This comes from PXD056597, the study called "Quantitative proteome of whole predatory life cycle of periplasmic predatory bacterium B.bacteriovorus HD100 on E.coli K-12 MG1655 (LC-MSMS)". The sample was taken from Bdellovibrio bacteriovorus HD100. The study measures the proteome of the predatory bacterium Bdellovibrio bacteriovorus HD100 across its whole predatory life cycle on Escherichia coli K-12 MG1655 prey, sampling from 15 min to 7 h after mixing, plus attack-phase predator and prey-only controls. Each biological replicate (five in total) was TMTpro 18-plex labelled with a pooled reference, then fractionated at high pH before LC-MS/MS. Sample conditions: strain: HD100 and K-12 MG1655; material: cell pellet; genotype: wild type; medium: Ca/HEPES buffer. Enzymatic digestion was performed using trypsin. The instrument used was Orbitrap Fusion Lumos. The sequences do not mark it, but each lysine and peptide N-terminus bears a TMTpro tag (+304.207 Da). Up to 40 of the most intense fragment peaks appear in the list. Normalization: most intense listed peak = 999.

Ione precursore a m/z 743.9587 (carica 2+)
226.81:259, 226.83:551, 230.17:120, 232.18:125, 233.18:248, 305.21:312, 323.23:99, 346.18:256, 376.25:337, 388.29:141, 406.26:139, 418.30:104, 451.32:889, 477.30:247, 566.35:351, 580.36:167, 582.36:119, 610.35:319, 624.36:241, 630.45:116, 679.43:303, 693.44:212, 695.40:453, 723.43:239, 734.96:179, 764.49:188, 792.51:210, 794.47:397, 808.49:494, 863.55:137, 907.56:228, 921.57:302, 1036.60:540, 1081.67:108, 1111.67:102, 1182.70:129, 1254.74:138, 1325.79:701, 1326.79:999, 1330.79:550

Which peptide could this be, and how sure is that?
TGFLALEK (prob. 95%)

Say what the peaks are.
451.32: y1; 1036.60: b7; 794.47: b5; 610.35: b3; 305.21: tag ion; 723.43: b4; 907.56: b6; 693.44: y3; 764.49: y4; 734.96: parent-H2O^2; 580.36: y2; 406.26: b1; 582.36: a3; 1081.67: y7
Likely co-fragmented peptide: ATFALIDK, 2+, precursor 743.96. Ions: 477.30: b2; 566.35: y2; 624.36: b3; 679.43: y3; 695.40: b4; 792.51: y4; 808.49: b5; 863.55: y5; 921.57: b6; 1111.67: y7